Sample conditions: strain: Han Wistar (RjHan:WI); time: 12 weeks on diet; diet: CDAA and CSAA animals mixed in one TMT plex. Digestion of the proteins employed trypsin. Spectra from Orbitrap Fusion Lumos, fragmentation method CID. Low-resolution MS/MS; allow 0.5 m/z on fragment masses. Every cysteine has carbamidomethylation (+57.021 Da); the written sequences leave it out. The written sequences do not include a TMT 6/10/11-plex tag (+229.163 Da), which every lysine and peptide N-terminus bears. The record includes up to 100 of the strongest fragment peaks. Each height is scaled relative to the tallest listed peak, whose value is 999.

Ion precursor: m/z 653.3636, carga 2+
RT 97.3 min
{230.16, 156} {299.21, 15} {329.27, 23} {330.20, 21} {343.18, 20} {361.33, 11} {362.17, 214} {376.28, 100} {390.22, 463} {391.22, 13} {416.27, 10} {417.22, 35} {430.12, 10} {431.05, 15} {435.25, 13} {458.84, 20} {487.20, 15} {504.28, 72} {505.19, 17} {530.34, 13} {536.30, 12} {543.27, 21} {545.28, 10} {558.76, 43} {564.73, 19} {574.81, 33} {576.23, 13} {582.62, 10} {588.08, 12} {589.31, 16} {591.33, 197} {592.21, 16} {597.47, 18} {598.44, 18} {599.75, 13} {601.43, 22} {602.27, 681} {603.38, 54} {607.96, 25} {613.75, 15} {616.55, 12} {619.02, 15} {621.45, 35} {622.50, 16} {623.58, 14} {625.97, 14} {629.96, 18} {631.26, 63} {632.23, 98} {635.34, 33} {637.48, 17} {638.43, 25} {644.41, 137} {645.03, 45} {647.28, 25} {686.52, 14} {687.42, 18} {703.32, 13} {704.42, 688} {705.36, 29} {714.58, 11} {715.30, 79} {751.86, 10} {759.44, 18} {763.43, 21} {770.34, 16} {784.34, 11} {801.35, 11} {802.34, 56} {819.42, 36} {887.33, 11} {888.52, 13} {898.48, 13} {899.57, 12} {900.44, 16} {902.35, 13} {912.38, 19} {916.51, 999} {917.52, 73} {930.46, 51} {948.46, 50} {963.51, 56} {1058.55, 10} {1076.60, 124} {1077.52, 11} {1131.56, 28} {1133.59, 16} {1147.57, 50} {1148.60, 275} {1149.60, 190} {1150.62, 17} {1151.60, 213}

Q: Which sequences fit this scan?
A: CPDISQK
Confidence: 0.99

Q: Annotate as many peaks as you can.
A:
- 362.17: a_1
- 376.28: y_1
- 390.22: b_1
- 391.22: b_1 isotope
- 504.28: y_2
- 505.19: y_2 isotope
- 591.33: y_3
- 592.21: y_3 isotope
- 602.27: b_3
- 603.38: b_3 isotope
- 644.41: p-H2O²⁺
- 704.42: y_4
- 705.36: y_4 isotope
- 715.30: b_4
- 802.34: b_5
- 819.42: y_5
- 916.51: y_6
- 917.52: y_6 isotope
- 930.46: b_6

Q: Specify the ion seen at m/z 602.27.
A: For m/z 602.27, the assignment is b_3: the first 3 residues (CPD), charge 1+.

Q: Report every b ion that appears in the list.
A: b1, b3, b4, b5 and b6.